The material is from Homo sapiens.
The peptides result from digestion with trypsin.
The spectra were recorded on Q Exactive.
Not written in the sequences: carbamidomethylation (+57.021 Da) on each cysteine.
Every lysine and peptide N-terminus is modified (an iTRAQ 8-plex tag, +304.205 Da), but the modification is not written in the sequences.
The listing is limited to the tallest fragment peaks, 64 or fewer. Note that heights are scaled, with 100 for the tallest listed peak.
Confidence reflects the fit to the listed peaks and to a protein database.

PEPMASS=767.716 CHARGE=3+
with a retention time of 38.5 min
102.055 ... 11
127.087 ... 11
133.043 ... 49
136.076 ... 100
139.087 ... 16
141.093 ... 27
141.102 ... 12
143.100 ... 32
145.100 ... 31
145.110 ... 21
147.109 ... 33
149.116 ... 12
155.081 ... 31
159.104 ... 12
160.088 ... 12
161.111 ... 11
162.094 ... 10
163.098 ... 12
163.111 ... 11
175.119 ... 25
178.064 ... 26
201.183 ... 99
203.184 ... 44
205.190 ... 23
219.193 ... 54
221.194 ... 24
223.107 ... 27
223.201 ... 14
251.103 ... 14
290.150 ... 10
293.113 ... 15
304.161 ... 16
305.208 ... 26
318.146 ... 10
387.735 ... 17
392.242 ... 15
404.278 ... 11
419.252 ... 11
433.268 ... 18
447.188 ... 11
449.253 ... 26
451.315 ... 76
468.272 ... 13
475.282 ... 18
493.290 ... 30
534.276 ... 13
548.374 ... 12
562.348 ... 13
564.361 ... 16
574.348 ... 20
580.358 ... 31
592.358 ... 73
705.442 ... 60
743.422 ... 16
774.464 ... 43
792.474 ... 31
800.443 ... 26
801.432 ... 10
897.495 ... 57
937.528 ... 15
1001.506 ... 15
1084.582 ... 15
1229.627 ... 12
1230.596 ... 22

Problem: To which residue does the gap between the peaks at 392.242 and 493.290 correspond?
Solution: Spacing 101.048 -> threonine (T), residue mass 101.048.

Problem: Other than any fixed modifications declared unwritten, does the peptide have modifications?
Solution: No, there is none to report.

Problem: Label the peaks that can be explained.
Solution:
451.315 → y1 +K
580.358 → y2 +E
743.422 → y3 +Y
800.443 → y4 +G
897.495 → y5 +P
449.253 → y5 2+
392.242 → b1 +S
493.290 → b2 +T
592.358 → b3 +V
705.442 → b4 +I
792.474 → b5 +S
1084.582 → b7 +YE
562.348 → y2-H2O
475.282 → b2-H2O
574.348 → b3-H2O
774.464 → b5-H2O
937.528 → b6-H2O
564.361 → a3
127.087 → int(PG-CO)
155.081 → int(PG)
223.107 → int(SY-CO)
251.103 → int(SY)
293.113 → int(YE)
318.146 → int(PGY)
447.188 → int(PGYE)
102.055 → Imm-E
133.043 → Imm-C(cam)
136.076 → Imm-Y

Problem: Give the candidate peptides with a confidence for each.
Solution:
* STVISYECCPGYEK [high, 99%]

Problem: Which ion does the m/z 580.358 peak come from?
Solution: m/z 580.358 is assigned as y2, that is, the last 2 residues (EK), charge 1+.

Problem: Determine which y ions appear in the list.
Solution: y1, y2, y3, y4 and y5.

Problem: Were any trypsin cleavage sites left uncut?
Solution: No missed cleavages.

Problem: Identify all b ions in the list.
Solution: b1, b2, b3, b4, b5 and b7.